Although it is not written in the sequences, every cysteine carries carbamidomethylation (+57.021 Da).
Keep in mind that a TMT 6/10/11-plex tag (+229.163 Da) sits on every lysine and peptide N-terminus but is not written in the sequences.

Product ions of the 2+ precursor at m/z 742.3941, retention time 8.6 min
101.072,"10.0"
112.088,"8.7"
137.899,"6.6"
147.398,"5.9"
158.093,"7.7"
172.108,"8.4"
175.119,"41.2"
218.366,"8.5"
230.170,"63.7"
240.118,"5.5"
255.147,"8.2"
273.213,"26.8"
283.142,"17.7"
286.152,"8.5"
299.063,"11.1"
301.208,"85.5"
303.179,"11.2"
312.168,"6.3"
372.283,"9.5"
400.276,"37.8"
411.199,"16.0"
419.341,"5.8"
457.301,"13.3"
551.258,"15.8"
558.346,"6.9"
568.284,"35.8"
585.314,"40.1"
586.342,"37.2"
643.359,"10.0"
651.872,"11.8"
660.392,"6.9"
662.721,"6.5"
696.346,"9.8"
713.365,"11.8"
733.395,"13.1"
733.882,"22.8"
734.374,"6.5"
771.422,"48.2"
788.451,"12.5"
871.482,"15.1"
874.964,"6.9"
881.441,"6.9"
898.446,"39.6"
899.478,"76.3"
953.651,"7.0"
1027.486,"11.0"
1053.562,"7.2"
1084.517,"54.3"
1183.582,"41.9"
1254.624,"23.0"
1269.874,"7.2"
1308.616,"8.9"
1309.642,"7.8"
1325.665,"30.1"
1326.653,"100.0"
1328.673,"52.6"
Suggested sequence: AVGEGQQPGQQR
Probability correct: 0.99
Modified residues: only the fixed ones; Molecular formula: C58[13C]4H103N20[15N]O21; Calculated monoisotopic mass: 1482.7742 Da; Explained intensity: 69%; Backbone bonds with an ion: 10 of 11; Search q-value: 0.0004; From protein: Chromosome 6 open reading frame 132 (C6orf132, A0A8V1AGY0); Position in protein: 783-794; Taxon: Gallus gallus
Peak assignments: {"301.208": "b1+", "899.478": "b7+", "230.170": "whole tag", "1084.517": "y10+", "771.422": "b6+", "1183.582": "y11+", "175.119": "y1+", "585.314": "y5+", "898.446": "y8+", "400.276": "b2+", "586.342": "b4+", "568.284": "y5-NH3+", "273.213": "a1+", "733.882": "p-NH3++", "283.142": "int(QPG)", "411.199": "int(GQQP)", "871.482": "a7+", "457.301": "b3+", "733.395": "p-H2O++", "713.365": "y6+", "303.179": "y2+", "1027.486": "y9+", "101.072": "imm. Q", "643.359": "b5+", "696.346": "y6-NH3+", "372.283": "a2+", "112.088": "imm. R-NH3", "286.152": "y2-NH3+", "158.093": "y1-NH3+", "1053.562": "b9+", "558.346": "a4+"}

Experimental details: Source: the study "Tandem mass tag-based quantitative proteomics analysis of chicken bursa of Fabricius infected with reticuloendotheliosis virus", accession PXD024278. The sample derives from Gallus gallus. Digested with trypsin. Tandem mass spectra were obtained on Q Exactive Plus by means of HCD fragmentation.